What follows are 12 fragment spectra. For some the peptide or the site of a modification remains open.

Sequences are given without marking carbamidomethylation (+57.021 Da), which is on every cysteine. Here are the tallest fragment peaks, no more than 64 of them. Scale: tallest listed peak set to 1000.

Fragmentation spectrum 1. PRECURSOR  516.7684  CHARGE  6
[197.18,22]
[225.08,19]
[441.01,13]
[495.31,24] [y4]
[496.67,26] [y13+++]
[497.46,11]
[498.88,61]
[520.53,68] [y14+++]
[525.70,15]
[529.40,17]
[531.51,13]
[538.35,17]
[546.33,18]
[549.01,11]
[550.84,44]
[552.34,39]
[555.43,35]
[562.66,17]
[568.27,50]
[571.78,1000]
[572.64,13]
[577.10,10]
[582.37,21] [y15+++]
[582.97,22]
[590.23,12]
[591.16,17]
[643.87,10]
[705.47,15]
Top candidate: ELPDANTRPEDLWAAHSKPVYPLPHNK
Confidence: 80%

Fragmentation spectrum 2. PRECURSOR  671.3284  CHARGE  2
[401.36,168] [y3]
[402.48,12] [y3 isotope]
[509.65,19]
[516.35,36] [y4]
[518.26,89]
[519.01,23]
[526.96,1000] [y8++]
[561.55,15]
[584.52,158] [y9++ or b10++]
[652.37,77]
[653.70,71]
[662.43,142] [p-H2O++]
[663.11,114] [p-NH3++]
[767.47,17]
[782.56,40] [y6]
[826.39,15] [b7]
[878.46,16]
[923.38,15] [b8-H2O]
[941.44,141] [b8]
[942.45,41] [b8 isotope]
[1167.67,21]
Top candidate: SSN[Deamidated]NRHEDLLR
Confidence: 90%
Could also be: SSNN[Deamidated]RHEDLLR (confidence 5%)
Too few site-determining ions to place the modification firmly.
PTMs: deamidation on N3

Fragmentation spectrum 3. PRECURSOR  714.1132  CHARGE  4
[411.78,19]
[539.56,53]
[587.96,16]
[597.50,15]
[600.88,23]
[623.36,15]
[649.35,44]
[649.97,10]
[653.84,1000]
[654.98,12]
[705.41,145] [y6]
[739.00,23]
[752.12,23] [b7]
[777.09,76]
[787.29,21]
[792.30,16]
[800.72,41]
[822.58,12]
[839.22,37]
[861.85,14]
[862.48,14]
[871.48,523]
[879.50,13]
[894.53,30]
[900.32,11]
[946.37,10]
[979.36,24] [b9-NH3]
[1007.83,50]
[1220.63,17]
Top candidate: PDANTRPEDLWAAHSKPVYPLPHNK
Confidence: 30%

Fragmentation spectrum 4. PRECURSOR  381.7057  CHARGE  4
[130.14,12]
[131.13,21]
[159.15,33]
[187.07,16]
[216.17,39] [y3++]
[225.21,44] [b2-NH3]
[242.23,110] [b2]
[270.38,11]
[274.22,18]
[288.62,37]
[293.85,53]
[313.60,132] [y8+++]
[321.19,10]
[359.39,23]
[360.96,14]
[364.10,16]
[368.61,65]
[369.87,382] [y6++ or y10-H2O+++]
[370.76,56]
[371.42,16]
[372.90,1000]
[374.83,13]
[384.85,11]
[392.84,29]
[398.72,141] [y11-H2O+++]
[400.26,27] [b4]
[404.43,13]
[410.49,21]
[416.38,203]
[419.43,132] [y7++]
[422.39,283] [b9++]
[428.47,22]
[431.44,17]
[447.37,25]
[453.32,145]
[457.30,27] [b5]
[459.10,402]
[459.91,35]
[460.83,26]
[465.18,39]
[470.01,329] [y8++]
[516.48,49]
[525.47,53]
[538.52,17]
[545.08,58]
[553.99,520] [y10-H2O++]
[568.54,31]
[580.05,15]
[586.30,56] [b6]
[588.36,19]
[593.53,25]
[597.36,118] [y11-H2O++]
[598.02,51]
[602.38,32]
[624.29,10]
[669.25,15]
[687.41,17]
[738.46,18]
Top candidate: IQASGETVGLHHFK
Confidence: 99%
PTMs: none

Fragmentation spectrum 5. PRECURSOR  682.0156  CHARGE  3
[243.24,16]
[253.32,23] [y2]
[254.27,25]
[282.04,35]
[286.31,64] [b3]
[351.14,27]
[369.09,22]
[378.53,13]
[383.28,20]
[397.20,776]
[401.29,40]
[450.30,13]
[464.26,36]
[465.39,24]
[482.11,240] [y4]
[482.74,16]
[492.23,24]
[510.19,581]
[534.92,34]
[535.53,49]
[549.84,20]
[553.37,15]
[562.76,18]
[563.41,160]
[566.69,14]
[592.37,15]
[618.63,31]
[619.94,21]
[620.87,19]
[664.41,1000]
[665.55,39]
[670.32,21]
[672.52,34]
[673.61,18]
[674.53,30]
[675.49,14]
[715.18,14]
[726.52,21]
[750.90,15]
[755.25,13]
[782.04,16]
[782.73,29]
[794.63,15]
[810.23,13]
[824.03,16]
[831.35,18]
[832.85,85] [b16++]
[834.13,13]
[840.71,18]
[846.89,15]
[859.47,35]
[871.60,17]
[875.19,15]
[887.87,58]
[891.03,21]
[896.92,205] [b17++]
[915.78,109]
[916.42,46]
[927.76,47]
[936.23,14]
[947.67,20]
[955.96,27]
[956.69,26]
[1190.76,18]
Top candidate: TALSTLQQTFVVSDATQPH
Confidence: 60%

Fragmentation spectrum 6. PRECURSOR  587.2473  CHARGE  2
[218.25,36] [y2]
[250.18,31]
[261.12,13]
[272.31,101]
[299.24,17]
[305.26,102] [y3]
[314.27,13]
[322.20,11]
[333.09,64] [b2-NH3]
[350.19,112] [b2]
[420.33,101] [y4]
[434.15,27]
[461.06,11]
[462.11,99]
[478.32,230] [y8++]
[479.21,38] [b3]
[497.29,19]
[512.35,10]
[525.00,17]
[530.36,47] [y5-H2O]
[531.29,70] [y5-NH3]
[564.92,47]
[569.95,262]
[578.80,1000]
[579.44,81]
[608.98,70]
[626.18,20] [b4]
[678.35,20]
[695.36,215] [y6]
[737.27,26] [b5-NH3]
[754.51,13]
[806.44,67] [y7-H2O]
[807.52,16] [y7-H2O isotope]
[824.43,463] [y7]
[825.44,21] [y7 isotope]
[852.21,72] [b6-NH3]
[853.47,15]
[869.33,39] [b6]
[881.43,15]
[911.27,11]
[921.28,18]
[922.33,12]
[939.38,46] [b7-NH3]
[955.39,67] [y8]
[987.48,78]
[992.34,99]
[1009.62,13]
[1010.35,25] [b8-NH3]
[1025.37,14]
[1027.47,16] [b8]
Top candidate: W[Dioxidation]MEFQDSAK
Confidence: 75%
Could also be: WM[Dioxidation]EFQDSAK (confidence 10%)
Too few site-determining ions to place the modification firmly.

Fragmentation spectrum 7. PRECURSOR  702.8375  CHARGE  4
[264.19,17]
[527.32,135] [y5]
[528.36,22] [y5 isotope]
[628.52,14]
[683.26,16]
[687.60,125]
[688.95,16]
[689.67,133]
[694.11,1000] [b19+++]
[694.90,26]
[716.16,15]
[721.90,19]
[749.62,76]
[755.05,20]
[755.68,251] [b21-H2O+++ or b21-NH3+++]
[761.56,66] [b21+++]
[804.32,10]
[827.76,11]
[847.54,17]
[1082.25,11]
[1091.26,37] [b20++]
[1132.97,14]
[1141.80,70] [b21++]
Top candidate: KSQVQESVSNDTM[Dioxidation]VKPDSSTTPTPGR
Confidence: 35%

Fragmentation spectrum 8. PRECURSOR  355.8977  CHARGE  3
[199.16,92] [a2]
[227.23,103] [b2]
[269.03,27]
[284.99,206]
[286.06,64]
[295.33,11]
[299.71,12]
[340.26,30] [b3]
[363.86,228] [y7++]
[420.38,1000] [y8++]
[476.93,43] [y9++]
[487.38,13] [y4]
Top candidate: LIIPAAPSKR
Confidence: 90%
PTMs: none

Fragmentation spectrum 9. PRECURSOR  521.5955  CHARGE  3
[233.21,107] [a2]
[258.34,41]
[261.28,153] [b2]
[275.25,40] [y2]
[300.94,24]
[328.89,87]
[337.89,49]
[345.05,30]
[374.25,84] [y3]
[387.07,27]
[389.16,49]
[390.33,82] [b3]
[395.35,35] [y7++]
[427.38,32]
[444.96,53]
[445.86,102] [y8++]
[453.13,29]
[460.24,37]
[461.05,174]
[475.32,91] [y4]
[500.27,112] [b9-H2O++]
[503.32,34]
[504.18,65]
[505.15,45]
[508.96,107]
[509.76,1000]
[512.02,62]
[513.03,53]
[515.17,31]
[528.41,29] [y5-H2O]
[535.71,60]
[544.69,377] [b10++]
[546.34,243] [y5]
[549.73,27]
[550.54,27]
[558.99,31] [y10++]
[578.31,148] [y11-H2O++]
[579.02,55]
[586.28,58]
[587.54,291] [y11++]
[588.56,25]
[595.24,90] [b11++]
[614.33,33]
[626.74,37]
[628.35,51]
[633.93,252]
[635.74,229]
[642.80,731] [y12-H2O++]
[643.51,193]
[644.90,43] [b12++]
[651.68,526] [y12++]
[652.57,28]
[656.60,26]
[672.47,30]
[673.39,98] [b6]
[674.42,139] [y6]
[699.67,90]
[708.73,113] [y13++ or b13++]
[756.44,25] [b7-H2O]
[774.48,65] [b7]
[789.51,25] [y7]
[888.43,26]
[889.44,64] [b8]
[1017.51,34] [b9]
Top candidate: FLQ[Deamidated]GPETDQATVQK
Confidence: 90%
PTMs: deamidation on Q3

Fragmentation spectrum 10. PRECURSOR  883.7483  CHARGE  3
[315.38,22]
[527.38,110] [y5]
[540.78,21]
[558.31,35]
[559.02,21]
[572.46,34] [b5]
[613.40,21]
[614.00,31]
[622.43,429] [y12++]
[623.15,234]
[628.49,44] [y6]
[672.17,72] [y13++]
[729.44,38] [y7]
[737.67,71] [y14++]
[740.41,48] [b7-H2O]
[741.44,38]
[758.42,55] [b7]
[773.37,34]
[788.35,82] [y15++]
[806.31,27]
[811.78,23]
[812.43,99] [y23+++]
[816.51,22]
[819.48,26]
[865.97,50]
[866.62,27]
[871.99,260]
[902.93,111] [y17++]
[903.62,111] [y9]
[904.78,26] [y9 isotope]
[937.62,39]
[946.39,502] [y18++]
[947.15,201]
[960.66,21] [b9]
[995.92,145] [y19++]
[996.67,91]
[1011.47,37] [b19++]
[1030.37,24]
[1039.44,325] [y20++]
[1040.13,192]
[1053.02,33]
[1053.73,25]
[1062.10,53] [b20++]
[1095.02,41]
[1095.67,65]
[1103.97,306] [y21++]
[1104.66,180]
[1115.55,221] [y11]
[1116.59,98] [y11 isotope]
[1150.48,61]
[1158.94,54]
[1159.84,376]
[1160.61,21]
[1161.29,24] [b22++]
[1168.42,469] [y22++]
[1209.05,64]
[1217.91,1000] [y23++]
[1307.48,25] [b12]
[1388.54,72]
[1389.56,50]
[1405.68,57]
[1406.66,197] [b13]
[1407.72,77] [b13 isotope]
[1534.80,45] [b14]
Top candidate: SQVQESVSN[Deamidated]DTMVKPDSSTTPTPGR
Confidence: 85%
PTMs: deamidation on N9
Protein: Phototropin-2 (PHOT2, P93025)
Position in protein: 284-308

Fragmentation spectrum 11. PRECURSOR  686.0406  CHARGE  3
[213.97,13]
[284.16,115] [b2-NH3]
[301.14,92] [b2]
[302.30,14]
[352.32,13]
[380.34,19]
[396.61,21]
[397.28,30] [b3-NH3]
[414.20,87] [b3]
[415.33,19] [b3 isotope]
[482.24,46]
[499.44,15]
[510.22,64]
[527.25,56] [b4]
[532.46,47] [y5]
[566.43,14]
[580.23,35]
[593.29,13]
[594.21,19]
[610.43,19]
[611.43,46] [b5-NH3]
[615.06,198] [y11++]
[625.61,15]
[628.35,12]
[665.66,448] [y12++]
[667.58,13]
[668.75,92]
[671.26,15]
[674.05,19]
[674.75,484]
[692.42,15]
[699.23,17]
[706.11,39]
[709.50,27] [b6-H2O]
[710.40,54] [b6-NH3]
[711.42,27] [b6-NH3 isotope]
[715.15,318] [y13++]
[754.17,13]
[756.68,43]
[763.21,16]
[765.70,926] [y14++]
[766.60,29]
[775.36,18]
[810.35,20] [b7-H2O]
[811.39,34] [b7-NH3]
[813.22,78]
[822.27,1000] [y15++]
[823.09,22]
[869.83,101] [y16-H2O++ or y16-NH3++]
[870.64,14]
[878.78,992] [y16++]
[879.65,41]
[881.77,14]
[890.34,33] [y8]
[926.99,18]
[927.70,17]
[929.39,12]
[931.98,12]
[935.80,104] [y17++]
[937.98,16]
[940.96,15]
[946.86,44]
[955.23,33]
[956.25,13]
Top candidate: WNLLTVTPIKDDQGNTIK
Confidence: 99%
PTMs: none

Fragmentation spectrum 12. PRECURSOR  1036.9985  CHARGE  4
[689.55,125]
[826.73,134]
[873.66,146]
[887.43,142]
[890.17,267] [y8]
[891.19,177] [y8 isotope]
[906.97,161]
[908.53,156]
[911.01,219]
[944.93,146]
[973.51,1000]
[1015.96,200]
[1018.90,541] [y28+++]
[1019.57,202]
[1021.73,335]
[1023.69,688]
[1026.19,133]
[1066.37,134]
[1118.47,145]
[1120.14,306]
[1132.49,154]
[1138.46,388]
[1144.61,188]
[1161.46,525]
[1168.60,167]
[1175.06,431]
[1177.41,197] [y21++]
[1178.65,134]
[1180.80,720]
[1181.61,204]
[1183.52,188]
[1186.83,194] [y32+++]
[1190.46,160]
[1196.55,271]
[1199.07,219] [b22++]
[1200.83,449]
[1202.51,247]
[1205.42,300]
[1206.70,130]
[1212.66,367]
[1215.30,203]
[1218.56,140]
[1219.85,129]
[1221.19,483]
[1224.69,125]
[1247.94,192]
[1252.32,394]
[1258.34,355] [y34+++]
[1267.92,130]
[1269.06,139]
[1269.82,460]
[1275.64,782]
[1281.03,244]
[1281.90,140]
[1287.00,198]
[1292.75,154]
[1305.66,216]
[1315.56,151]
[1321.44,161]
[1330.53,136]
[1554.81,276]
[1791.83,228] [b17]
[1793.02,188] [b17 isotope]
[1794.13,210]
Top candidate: TALSTLQQTFVVSDATQPHCPIVYASSGFFTM[Oxidation]TGYSSK via the M+1 peak
Confidence: 35%

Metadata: Sample origin: Arabidopsis thaliana. Protease used: trypsin. Measurements were performed with LTQ Orbitrap as the instrument. Fragment masses are of low resolution, good to about 0.5 m/z.